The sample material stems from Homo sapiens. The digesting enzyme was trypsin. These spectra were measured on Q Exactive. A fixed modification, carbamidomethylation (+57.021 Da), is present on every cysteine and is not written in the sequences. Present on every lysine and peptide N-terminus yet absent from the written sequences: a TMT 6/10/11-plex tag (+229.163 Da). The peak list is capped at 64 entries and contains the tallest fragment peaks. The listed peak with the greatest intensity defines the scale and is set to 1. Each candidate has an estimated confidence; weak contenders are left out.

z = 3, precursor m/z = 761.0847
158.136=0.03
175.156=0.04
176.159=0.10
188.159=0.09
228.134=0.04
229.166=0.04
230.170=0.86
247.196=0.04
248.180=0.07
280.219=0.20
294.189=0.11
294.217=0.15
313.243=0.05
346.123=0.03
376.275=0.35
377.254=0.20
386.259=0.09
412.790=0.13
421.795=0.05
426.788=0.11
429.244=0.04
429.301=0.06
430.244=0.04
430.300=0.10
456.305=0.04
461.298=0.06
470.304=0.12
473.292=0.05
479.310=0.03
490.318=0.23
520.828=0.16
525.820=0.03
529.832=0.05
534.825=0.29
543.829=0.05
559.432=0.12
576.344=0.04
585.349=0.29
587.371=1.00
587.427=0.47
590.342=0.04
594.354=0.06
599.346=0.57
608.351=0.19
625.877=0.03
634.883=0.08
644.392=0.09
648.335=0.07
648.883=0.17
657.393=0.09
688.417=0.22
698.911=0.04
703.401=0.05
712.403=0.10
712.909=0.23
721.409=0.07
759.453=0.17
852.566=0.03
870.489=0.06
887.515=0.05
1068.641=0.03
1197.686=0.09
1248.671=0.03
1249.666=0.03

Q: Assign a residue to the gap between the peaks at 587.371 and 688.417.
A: The gap equals 101.046 and corresponds to threonine (T), which has a residue mass of 101.048.

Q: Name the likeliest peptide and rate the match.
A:
  KPS(+79.97)VSEEVQATPNK (95%)
  KPSVS(+79.97)EEVQATPNK (5%)

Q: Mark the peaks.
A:
587.371,y3
230.170,cleaved tag
599.346,b7-H3PO4++
587.427,b1
376.275,y1
534.825,b6-H3PO4++
490.318,y2
712.909,b9-H3PO4++
688.417,y4
377.254,b3-H3PO4++
648.883,b8-H3PO4++
759.453,y5
294.217,b1++
559.432,a1
470.304,b5-H3PO4++
426.788,b4-H3PO4++
294.189,y3++
1197.686,b7-H3PO4
648.335,b7++
870.489,y6-NH3
887.515,y6
473.292,y2-NH3
228.134,internal VQ
1068.641,b6-H3PO4
852.566,b4-H3PO4
346.123,internal SEE

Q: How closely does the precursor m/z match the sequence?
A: The calculated value is m/z 761.0851, and the resulting error is -0.5 ppm.

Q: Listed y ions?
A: y1, y2, y3, y4, y5 and y6.

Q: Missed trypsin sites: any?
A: No site was missed.

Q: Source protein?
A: G patch domain-containing protein 8 (GPATCH8, Q9UKJ3), residues 1105 to 1118.